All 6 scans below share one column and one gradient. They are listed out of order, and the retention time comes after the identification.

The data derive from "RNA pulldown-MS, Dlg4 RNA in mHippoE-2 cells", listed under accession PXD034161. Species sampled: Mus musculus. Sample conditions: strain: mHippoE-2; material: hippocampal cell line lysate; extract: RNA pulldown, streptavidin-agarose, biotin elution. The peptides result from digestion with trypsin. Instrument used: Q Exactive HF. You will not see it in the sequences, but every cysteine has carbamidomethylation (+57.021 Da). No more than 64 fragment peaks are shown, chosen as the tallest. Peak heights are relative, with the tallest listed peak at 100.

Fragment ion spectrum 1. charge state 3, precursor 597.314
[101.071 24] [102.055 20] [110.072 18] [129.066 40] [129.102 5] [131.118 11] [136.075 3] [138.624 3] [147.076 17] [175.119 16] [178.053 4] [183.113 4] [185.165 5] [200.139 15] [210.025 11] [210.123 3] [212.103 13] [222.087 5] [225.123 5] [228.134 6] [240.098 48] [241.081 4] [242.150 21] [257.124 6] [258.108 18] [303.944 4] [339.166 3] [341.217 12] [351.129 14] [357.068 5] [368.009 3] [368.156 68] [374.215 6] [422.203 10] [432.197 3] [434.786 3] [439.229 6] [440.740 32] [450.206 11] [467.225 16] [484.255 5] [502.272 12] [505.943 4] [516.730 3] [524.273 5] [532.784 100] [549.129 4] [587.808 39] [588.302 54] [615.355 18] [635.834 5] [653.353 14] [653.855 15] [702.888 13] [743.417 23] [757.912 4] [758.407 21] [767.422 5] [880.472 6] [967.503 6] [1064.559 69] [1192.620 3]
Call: EQQVLQPSHQIQAQR
Certainty: 0.99
Fragment assignments: 101.071 -> imm(Q), 102.055 -> a1, 110.072 -> imm(H), 175.119 -> y1, 200.139 -> internal-QV-CO, 228.134 -> internal-QV, 240.098 -> b2-H2O, 241.081 -> b2-NH3, 242.150 -> internal-LQ, 257.124 -> internal-QQ, 258.108 -> b2, 341.217 -> internal-QVL, 368.156 -> b3-H2O, 374.215 -> y3, 440.740 -> y7 2+, 450.206 -> internal-QPSH, 467.225 -> b4-H2O, 484.255 -> y8 2+, 502.272 -> y4, 532.784 -> y9 2+, 587.808 -> y10-H2O 2+, 615.355 -> y5, 635.834 -> b11-H2O 2+, 653.353 -> y11 2+, 653.855 -> y11 2+ M+1, 702.888 -> y12 2+, 743.417 -> y6, 757.912 -> y13-H2O 2+, 758.407 -> y13-NH3 2+, 880.472 -> y7, 967.503 -> y8, 1064.559 -> y9, 1192.620 -> y10
RT: 34.9 min

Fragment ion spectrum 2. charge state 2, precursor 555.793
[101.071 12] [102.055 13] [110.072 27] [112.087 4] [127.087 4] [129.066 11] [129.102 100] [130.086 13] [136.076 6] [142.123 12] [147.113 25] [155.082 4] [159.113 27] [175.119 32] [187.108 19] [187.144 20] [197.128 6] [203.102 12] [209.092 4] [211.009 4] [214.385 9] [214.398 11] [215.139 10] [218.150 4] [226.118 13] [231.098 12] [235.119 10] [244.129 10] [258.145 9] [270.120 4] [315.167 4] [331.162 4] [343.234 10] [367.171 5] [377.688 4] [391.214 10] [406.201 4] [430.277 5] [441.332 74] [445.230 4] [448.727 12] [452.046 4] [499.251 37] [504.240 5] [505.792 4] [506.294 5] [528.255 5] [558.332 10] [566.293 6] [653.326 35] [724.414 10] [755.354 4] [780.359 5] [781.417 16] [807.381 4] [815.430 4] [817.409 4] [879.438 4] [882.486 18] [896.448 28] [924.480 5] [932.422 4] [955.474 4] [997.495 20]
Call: ITDKSYIDR
Certainty: 0.99
Fragment assignments: 112.087 -> imm(R-NH3), 136.076 -> imm(Y), 175.119 -> y1, 187.144 -> a2, 197.128 -> b2-H2O, 215.139 -> b2, 331.162 -> internal-DKS, 391.214 -> y6 2+, 448.727 -> y7 2+, 499.251 -> y8 2+, 566.293 -> y4, 653.326 -> y5, 781.417 -> y6, 896.448 -> y7, 997.495 -> y8
RT: 30.1 min

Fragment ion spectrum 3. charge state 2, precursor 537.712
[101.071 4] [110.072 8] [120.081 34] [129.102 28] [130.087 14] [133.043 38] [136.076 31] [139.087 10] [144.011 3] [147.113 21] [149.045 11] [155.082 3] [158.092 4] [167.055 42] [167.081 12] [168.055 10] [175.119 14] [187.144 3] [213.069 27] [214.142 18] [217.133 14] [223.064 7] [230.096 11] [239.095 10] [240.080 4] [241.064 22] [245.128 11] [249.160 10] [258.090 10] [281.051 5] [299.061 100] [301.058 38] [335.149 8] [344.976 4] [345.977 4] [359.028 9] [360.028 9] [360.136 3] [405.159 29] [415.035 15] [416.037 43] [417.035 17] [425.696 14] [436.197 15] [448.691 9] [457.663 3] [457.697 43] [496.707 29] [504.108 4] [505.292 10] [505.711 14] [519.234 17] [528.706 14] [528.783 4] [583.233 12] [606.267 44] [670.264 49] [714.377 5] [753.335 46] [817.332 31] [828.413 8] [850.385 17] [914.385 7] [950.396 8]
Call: CPFSM(ox)TCR
Certainty: 0.99
Fragment assignments: 120.081 -> imm(F), 133.043 -> a1, 158.092 -> y1-NH3, 175.119 -> y1, 230.096 -> a2, 240.080 -> b2-H2O, 258.090 -> b2, 335.149 -> y2, 405.159 -> b3, 425.696 -> y7-CH4SO 2+, 436.197 -> y3, 448.691 -> y7-H2O 2+, 457.697 -> y7 2+, 505.711 -> precursor-CH4SO 2+, 519.234 -> y4-CH4SO, 528.706 -> precursor-H2O 2+, 583.233 -> y4, 606.267 -> y5-CH4SO, 670.264 -> y5, 753.335 -> y6-CH4SO, 817.332 -> y6, 850.385 -> y7-CH4SO, 914.385 -> y7
RT: 30.5 min

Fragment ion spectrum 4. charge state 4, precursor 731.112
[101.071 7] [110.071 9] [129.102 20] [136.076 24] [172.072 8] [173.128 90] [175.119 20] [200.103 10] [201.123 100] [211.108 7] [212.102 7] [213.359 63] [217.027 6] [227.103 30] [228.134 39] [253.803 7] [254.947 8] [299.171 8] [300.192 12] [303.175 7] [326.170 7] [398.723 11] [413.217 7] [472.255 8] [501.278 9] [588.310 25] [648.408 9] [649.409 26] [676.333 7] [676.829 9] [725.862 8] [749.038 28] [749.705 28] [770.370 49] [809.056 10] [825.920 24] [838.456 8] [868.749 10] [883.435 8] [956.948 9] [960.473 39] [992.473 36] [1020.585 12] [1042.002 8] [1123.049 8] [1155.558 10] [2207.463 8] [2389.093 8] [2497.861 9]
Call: SLVQANPEVAM(ox)DSIVHM(ox)TQHISPTQR
Certainty: 0.99
Fragment assignments: 101.071 -> imm(Q), 110.071 -> imm(H), 173.128 -> a2, 175.119 -> y1, 200.103 -> internal-QA, 201.123 -> b2, 212.102 -> internal-NP, 227.103 -> internal-PE, 228.134 -> internal-VQ, 299.171 -> internal-VQA, 300.192 -> b3, 303.175 -> y2, 326.170 -> internal-PEV, 413.217 -> internal-VQAN, 501.278 -> y4, 588.310 -> y5, 676.333 -> y11 2+, 676.829 -> y11 2+ M+1, 725.862 -> y12 2+, 770.370 -> y20 3+, 825.920 -> y14 2+, 838.456 -> y7, 883.435 -> y15 2+, 956.948 -> y16 2+, 960.473 -> y17-CH4SO 2+, 992.473 -> y17 2+, 1042.002 -> y18 2+
RT: 56.7 min

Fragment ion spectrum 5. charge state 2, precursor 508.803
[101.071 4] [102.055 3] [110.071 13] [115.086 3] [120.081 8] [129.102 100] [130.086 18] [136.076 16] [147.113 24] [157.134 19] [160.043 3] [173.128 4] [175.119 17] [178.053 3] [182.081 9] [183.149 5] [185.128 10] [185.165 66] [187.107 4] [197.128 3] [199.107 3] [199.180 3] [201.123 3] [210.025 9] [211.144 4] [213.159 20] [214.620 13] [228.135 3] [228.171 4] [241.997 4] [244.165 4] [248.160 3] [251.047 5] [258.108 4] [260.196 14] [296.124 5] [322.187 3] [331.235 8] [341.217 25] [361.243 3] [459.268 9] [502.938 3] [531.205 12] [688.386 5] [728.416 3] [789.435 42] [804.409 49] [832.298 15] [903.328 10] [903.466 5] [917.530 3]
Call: VKTEIDALK
Certainty: 0.99
Fragment assignments: 102.055 -> imm(E), 129.102 -> y1-H2O, 130.086 -> y1-NH3, 147.113 -> y1, 211.144 -> b2-NH3, 228.171 -> b2, 260.196 -> y2, 331.235 -> y3, 459.268 -> y8 2+, 688.386 -> y6, 789.435 -> y7, 917.530 -> y8
RT: 37.0 min

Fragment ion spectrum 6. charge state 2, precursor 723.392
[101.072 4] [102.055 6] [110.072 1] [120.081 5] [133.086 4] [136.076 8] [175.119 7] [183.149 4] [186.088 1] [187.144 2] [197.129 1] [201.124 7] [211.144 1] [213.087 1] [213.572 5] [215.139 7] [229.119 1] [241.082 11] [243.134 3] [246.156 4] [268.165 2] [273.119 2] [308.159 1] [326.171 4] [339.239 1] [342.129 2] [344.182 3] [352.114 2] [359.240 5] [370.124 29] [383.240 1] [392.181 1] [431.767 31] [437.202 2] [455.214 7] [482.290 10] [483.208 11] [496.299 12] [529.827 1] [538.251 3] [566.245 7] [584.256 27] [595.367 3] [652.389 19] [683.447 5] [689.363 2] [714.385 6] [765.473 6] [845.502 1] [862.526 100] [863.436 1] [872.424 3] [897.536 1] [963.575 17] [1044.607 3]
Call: (pyro)-QEELTPLGVHLAR
Certainty: 0.99
Fragment assignments: 101.072 -> imm(Q), 102.055 -> imm(E), 110.072 -> imm(H), 175.119 -> y1, 183.149 -> internal-PL-CO, 187.144 -> internal-LT-CO, 197.129 -> internal-LT-H2O, 211.144 -> internal-PL, 213.087 -> a2, 215.139 -> internal-LT, 241.082 -> b2, 243.134 -> internal-EL, 246.156 -> y2, 268.165 -> internal-PLG, 326.171 -> internal-ELT-H2O, 342.129 -> a3, 344.182 -> internal-ELT, 352.114 -> b3-H2O, 359.240 -> y3, 370.124 -> b3, 383.240 -> y7 2+, 431.767 -> y8 2+, 455.214 -> a4, 482.290 -> y9 2+, 483.208 -> b4, 496.299 -> y4, 529.827 -> y10-H2O 2+, 566.245 -> b5-H2O, 584.256 -> b5, 595.367 -> y5, 652.389 -> y6, 714.385 -> precursor-H2O 2+, 765.473 -> y7, 845.502 -> y8-NH3, 862.526 -> y8, 963.575 -> y9
RT: 69.0 min